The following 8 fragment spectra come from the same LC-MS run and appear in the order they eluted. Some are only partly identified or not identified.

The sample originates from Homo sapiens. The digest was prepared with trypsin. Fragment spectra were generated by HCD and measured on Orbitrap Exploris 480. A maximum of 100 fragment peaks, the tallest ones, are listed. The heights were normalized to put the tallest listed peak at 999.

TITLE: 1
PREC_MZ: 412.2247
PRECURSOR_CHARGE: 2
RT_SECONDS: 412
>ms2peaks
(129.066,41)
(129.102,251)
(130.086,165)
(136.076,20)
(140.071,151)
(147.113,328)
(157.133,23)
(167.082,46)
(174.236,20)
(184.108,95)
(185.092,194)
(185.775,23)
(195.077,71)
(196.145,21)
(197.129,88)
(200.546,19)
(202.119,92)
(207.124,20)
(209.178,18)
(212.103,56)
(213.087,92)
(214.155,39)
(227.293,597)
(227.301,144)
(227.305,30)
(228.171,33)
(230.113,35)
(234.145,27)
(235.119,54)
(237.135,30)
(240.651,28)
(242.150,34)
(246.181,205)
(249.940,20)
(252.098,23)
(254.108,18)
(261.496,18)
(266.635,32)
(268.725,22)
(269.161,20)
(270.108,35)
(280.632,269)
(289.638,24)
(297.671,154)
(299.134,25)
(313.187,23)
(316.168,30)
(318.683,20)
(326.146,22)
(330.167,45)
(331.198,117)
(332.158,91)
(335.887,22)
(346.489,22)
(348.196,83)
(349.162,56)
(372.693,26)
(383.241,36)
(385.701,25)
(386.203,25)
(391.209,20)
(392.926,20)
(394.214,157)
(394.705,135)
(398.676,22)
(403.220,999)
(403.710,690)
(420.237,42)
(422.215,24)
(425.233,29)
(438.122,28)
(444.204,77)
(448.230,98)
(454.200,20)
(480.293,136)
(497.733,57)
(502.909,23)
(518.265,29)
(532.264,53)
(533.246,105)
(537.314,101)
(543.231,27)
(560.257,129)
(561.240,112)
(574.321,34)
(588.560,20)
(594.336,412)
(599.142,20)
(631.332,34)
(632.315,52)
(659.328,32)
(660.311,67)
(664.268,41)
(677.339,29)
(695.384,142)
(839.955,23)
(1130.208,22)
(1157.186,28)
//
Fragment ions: 403.220 is precursor-H2O²⁺, 403.710 is precursor-NH3²⁺, 594.336 is y6, 147.113 is y1, 280.632 is b6-H2O²⁺, 129.102 is y1-H2O, 246.181 is y2, 130.086 is y1-NH3, 297.671 is y6²⁺, 695.384 is y7, 480.293 is y4, 560.257 is b6-H2O, 561.240 is b6-NH3, 537.314 is y5, 213.087 is b2-NH3, 202.119 is a2, 348.196 is y7²⁺, 660.311 is b7-NH3, 212.103 is b2-H2O, 349.162 is int. GGPH, 235.119 is int. PH, 330.167 is b7-H2O²⁺, 383.241 is y3, 270.108 is b3-NH3, 230.113 is b2, 228.171 is y2-H2O, 659.328 is b7-H2O, 237.135 is int. HV, 677.339 is b7, 240.651 is y4²⁺, 289.638 is b6²⁺, 326.146 is b4-H2O, 391.209 is int. GPHV, 207.124 is int. PH-CO, 269.161 is y5²⁺
Likeliest peptide: QTGGPHVK
Estimated confidence: 99%
Molecular formula: C35H58N12O11
Theoretical neutral mass: 822.4348 Da
Error: +0.1 ppm
Intensity explained: 59%
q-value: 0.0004
Specificity: one end was not made by the enzyme

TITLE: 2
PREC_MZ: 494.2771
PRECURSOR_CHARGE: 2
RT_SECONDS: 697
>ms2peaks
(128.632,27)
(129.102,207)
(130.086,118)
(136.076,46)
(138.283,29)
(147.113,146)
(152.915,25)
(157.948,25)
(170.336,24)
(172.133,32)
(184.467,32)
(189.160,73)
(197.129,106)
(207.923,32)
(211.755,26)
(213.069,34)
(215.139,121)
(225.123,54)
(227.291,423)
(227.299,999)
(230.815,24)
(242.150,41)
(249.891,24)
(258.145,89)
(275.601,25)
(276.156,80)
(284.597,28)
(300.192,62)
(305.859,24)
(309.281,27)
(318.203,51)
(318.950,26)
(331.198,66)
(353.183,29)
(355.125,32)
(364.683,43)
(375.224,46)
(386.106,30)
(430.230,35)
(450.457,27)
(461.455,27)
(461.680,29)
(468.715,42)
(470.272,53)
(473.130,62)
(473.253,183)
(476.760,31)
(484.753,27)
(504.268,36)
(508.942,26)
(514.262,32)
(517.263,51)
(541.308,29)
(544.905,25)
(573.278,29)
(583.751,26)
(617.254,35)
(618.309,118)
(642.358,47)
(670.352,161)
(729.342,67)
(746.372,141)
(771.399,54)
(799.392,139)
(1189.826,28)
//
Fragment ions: 129.102 is y1-H2O, 147.113 is y1, 746.372 is y6, 130.086 is y1-NH3, 618.309 is y5, 729.342 is y6-NH3, 375.224 is y3, 364.683 is y6-H2O²⁺, 504.268 is y4, 430.230 is y7²⁺
Likeliest peptide: KLQNELDK
Estimated confidence: 99%
Molecular formula: C42H74N12O15
Theoretical neutral mass: 986.5397 Da
Error: -0.0 ppm
Intensity explained: 20%
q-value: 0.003
Specificity: one end was not made by the enzyme

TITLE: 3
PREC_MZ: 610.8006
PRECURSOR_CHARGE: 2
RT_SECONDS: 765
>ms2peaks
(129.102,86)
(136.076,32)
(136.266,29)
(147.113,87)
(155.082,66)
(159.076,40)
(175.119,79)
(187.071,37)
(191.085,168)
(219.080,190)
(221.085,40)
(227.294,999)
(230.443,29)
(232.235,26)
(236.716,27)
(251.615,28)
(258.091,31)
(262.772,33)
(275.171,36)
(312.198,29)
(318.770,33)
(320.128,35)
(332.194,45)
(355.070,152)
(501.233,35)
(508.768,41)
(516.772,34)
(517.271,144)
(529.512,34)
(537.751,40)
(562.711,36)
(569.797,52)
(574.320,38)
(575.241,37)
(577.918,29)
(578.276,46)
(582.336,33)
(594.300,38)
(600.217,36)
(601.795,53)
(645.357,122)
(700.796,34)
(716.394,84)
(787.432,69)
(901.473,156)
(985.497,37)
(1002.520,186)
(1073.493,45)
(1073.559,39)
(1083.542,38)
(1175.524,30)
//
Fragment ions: 219.080 is b2, 1002.520 is y10, 191.085 is a2, 901.473 is y9, 645.357 is y6, 147.113 is y1, 129.102 is y1-H2O, 716.394 is y7, 787.432 is y8, 155.082 is b2-CH4SO, 601.795 is precursor-H2O²⁺, 1073.559 is y11, 574.320 is y5, 985.497 is y10-NH3, 320.128 is b3
Likeliest peptide: M[+15.9949]ATNAAAQN[+0.9840]AIK
Estimated confidence: 60%
Also possible: M[+15.9949]ATNAAAQ[+0.9840]NAIK (prob. 35%)

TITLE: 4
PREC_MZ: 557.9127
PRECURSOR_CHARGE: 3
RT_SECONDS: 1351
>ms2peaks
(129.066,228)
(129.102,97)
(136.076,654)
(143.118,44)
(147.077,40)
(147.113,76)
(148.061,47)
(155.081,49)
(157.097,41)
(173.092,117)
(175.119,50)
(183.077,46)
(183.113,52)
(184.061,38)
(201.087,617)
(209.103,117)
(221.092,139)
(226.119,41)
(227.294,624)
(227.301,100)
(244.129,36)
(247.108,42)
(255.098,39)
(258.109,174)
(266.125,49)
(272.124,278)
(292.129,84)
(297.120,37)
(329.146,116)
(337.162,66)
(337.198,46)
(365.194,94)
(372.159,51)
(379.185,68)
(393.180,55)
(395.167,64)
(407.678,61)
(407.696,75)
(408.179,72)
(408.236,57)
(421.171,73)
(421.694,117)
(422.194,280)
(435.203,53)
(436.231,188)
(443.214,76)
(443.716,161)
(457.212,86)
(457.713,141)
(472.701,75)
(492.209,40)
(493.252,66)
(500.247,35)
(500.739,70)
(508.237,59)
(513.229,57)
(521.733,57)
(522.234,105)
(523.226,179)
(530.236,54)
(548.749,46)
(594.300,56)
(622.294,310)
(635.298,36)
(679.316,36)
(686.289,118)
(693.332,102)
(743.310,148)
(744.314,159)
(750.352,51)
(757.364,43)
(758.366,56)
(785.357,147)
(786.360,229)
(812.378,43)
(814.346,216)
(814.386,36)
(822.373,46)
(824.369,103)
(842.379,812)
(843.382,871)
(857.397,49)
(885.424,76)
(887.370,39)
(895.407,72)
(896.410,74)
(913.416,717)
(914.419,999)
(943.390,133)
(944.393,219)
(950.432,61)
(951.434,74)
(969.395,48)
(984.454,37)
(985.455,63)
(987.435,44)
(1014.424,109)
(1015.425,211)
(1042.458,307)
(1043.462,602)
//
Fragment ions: -
Likeliest peptide: unknown

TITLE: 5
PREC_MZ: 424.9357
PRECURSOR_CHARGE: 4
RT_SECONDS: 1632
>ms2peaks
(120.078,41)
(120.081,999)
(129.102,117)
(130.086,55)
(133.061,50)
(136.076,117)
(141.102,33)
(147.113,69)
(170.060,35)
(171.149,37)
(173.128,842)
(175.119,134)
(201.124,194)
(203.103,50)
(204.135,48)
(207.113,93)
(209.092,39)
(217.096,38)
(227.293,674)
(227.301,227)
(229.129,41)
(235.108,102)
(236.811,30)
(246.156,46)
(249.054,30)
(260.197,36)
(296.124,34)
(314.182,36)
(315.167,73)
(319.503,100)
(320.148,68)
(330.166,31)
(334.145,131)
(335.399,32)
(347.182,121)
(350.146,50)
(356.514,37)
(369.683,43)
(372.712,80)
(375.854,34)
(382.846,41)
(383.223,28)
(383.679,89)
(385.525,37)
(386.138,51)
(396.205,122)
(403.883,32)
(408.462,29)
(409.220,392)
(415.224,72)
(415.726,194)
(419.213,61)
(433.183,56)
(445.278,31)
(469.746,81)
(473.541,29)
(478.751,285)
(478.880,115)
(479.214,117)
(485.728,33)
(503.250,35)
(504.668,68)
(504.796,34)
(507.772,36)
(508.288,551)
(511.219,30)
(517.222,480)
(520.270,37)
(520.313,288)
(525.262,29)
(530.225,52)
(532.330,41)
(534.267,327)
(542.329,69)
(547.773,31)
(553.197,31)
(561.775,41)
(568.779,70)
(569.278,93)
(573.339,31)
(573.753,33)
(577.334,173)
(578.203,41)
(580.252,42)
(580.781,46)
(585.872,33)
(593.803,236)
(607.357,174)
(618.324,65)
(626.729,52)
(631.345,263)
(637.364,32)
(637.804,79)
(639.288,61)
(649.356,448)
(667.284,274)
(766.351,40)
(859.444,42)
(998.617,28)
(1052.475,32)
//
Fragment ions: -
Likeliest peptide: none found

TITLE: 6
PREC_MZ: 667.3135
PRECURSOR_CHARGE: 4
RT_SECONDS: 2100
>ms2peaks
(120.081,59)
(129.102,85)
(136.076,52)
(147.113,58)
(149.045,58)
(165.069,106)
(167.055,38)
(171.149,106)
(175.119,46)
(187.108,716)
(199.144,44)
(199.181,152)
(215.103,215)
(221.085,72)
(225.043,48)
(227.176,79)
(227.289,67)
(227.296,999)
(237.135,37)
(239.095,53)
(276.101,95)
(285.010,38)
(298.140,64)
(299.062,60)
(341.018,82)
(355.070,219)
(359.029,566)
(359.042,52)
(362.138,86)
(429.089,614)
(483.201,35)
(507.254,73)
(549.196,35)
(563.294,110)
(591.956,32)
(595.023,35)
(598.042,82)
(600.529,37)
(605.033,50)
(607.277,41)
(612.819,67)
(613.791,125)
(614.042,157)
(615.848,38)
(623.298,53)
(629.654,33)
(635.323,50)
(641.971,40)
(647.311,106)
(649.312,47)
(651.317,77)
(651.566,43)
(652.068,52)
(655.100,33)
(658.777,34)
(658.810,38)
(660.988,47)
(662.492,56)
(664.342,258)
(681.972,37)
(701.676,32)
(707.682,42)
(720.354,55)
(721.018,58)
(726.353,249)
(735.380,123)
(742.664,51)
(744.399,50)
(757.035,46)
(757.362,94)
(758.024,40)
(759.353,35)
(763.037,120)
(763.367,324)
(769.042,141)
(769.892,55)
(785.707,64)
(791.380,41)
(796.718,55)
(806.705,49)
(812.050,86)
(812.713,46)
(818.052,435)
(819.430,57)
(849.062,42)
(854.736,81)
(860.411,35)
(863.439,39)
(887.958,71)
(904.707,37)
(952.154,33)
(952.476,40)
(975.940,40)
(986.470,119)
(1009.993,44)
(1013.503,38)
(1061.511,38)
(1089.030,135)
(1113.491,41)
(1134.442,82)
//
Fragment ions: 187.108 is a2, 818.052 is y21³⁺, 726.353 is y19³⁺, 215.103 is b2, 614.042 is y21⁴⁺ isotope, 769.042 is y20³⁺, 1089.030 is y19²⁺, 613.791 is y21⁴⁺, 362.138 is b3, 129.102 is y1-H2O, 651.317 is precursor-CH4SO⁴⁺, 887.958 is y15²⁺, 298.140 is b3-CH4SO, 147.113 is y1, 819.430 is y14²⁺, 769.892 is y13²⁺, 720.354 is y12²⁺, 635.323 is y16³⁺, 1009.993 is y17²⁺, 651.566 is precursor-CH4SO⁴⁺ isotope, 952.476 is y16²⁺
Likeliest peptide: DVM[+15.9949]QGTDEHVVC[+57.0215]KVQHPN[+0.9840]GNKEK
Estimated confidence: 60%
Also possible: DVM[+15.9949]QGTDEHVVC[+57.0215]KVQHPNGN[+0.9840]KEK (prob. 15%); DVM[+15.9949]QGTDEHVVC[+57.0215]KVQ[+0.9840]HPNGNKEK (prob. 10%); another sequence or form (prob. 15%)

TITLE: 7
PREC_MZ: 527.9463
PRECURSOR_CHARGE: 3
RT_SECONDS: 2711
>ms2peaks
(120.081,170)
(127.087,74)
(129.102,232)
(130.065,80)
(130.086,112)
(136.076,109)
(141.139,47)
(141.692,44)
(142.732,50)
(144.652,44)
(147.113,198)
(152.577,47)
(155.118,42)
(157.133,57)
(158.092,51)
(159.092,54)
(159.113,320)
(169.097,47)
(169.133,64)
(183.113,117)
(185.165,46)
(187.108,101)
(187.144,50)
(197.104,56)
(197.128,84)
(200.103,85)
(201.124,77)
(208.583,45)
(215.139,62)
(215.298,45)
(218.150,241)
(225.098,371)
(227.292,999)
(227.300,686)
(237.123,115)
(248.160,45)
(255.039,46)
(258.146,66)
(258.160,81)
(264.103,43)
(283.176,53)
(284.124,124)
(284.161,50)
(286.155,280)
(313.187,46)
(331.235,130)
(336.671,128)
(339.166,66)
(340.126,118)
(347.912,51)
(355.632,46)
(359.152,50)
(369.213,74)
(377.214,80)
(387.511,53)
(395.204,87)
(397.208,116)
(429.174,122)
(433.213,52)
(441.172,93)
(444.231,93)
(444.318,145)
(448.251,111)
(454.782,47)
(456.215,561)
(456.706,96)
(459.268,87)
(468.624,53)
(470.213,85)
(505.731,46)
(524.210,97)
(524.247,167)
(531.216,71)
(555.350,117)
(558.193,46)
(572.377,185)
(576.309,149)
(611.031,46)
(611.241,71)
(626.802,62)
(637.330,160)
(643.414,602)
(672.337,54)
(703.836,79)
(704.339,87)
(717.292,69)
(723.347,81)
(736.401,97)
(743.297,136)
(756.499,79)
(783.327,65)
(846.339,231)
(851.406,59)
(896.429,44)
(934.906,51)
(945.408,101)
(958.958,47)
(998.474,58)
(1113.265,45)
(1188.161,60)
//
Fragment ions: 643.414 is y6, 225.098 is b2, 218.150 is y2, 129.102 is y1-H2O, 147.113 is y1, 572.377 is y5, 444.318 is y4, 743.297 is b7, 331.235 is y3, 340.126 is b3, 555.350 is y5-NH3, 130.086 is y1-NH3, 524.210 is b5-H2O, 441.172 is b4, 470.213 is b9²⁺, 756.499 is y7, 201.124 is y2-NH3, 611.241 is b6-H2O, 197.104 is a2, 505.731 is b10²⁺, 313.187 is int. LAQ
Likeliest peptide: SHDTTSNT[-18.0106]LAQLLAK
Estimated confidence: 85%
Also possible: another sequence or form (prob. 15%)
Molecular formula: C67H112N20O24
Theoretical neutral mass: 1580.8158 Da
Error: +0.8 ppm
Intensity explained: 28%

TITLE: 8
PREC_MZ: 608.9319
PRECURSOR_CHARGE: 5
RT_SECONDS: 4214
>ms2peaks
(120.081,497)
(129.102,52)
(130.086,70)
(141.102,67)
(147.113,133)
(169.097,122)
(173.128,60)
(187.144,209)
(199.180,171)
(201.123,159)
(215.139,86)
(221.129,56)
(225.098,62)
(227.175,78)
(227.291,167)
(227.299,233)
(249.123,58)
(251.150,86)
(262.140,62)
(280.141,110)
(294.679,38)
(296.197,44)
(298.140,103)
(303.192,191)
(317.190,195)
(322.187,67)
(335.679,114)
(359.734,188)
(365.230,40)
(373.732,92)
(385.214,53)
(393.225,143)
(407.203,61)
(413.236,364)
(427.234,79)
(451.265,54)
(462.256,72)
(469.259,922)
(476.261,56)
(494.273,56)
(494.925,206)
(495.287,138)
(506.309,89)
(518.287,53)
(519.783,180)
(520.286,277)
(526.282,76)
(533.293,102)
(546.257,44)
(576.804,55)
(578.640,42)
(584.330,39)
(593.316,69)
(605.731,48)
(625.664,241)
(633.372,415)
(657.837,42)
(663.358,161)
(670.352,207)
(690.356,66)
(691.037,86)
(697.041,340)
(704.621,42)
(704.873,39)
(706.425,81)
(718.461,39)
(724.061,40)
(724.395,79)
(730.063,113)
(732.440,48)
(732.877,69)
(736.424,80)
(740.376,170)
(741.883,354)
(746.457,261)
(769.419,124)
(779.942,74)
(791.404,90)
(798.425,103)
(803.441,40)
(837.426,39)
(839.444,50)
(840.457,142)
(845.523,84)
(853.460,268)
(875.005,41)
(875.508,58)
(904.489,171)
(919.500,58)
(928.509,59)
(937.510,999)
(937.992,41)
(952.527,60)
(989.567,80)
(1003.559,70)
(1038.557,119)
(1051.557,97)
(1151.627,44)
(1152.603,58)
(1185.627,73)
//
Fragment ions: 937.510 is y9, 469.259 is y9²⁺, 120.081 is immonium F, 741.883 is y14²⁺, 697.041 is y20³⁺, 853.460 is b7, 625.664 is y18³⁺, 187.144 is int. TL-CO, 670.352 is y6, 494.925 is y14³⁺, 519.783 is y10²⁺, 199.180 is a2, 740.376 is b6, 663.358 is y19³⁺, 201.123 is int. LS, 393.225 is int. LAAH, 840.457 is y8, 147.113 is y1, 769.419 is y7, 169.097 is int. PA, 1038.557 is y10, 335.679 is y6²⁺, 730.063 is y21³⁺, 280.141 is int. AAH, 298.140 is int. PAE, 798.425 is y15²⁺, 533.293 is y5, 215.139 is int. TL, 251.150 is int. HL, 427.234 is b7²⁺, 227.175 is b2, 779.942 is b14²⁺, 1185.627 is y11, 462.256 is y4, 130.086 is y1-NH3, 732.877 is y14-H2O²⁺, 593.316 is y11²⁺, 141.102 is int. PA-CO, 322.187 is int. AHL, 262.140 is y2, 173.128 is int. LS-CO, 952.527 is b8, 928.509 is b17²⁺, 249.123 is int. FT, 919.500 is y9-H2O, 476.261 is int. PAVHA, 221.129 is int. FT-CO, 385.214 is y7²⁺, 518.287 is b9-H2O²⁺, 129.102 is y1-H2O, 296.197 is b3-H2O, 546.257 is int. PAEFT, 657.837 is y12²⁺, 937.992 is y18²⁺
Likeliest peptide: LLSH[+15.9949]C[+57.0215]LLVTLAAHLPAEFTPAVHASLDK
Estimated confidence: 65%
Also possible: another sequence or form (prob. 35%)